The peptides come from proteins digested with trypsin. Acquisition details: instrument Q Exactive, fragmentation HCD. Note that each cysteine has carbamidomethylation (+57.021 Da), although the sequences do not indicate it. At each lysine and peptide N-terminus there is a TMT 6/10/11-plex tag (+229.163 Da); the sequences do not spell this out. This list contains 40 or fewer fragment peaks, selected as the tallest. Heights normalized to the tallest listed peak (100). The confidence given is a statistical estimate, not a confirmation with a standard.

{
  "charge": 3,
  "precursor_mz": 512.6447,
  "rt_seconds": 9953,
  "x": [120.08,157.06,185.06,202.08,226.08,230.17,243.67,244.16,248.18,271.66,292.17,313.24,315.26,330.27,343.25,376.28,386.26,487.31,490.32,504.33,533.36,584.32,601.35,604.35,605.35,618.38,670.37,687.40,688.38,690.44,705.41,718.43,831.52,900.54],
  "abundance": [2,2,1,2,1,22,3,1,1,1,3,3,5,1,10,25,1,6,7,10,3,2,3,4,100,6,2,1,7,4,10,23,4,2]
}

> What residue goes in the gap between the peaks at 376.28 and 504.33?
A gap of 128.05 fits glutamine (Q), residue mass 128.06.

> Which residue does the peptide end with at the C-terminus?
Lysine [K].

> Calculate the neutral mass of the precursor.
1534.912 Da, where the mass equals 3 times (m/z − 1.00728).

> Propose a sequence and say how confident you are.
1. LFDILSNQK: confident

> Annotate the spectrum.
605.35 -> b3, 376.28 -> y1, 718.43 -> b4, 230.17 -> whole tag, 705.41 -> y4, 343.25 -> b1, 504.33 -> y2, 688.38 -> y4-NH3, 490.32 -> b2, 487.31 -> y2-NH3, 618.38 -> y3, 315.26 -> a1, 831.52 -> b5, 690.44 -> a4, 601.35 -> y3-NH3, 202.08 -> internal-SN, 900.54 -> b6-H2O, 120.08 -> immonium F, 244.16 -> y2-NH3++, 687.40 -> y4-H2O

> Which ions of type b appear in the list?
b1, b2, b3, b4 and b5.

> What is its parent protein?
SEC23-interacting protein (SEC23IP, Q9Y6Y8), residues 589 to 597.

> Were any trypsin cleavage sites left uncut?
Missed sites: 0.

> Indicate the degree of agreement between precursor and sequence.
-0.1 ppm, based on a calculated m/z of 512.6448.